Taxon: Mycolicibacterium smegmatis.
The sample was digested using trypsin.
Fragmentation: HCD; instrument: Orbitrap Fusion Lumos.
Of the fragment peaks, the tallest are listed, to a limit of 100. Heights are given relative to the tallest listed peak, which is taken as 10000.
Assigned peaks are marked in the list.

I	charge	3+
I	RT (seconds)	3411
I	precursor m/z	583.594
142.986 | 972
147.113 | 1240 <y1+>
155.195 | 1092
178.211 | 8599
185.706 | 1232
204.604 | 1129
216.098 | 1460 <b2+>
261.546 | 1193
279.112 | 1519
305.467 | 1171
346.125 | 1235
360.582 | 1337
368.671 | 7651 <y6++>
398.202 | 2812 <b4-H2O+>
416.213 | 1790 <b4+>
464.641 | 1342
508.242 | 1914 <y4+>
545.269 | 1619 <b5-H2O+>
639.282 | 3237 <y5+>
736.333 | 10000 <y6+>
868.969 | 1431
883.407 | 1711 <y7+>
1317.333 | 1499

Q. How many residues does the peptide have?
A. A total of 15 residues.

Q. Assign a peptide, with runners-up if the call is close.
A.
- SQTVFMGDFPMMTEK (99%)